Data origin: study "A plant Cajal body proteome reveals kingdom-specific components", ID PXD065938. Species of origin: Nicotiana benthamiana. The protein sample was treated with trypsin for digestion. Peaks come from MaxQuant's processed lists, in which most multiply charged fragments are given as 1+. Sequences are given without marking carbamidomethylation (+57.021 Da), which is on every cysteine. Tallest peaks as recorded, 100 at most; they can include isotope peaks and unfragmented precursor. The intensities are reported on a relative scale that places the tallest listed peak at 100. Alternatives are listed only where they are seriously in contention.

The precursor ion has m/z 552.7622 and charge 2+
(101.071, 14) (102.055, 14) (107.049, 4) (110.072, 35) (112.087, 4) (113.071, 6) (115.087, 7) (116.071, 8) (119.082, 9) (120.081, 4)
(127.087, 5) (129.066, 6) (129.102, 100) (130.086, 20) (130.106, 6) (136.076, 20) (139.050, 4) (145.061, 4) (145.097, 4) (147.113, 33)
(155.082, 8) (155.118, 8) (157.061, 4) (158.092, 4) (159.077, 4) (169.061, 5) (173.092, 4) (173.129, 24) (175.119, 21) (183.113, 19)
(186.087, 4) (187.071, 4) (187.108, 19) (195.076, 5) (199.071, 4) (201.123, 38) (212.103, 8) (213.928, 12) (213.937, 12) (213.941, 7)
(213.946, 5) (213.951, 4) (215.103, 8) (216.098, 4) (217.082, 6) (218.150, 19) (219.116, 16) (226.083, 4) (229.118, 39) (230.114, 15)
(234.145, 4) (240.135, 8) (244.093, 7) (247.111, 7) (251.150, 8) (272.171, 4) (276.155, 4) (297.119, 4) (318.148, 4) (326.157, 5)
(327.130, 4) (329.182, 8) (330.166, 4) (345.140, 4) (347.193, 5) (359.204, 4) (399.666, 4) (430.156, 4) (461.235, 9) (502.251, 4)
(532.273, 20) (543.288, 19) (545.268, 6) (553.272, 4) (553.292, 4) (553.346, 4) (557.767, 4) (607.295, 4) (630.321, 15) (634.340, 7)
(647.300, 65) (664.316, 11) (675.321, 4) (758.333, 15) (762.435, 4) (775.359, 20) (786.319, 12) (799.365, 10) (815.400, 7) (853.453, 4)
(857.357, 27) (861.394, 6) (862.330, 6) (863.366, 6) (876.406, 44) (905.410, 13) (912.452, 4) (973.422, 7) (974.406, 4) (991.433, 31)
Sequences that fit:
1. LDTQDANEAK (confident, 99%)
PTMs: none
Chemical formula: C44H73N13O20
Theoretical neutral mass: 1103.5095 Da
Observed mass: 1103.510 Da
Order taken from the database: none
Fragment assignments: 101.071 (imm Q), 102.055 (imm E), 129.102 (y1-H2O), 130.086 (y1-NH3), 130.106 (y1-H2O 13C), 147.113 (y1), 201.123 (a2), 218.150 (y2), 229.118 (b2), 327.130 (internal DTQ-H2O), 329.182 (y3-H2O), 330.166 (b3), 345.140 (internal DTQ), 347.193 (y3), 430.156 (internal DANE), 461.235 (y4), 532.273 (y5), 647.300 (y6), 758.333 (b7), 775.359 (y7), 876.406 (y8), 973.422 (y9-H2O), 974.406 (y9-NH3), 991.433 (y9)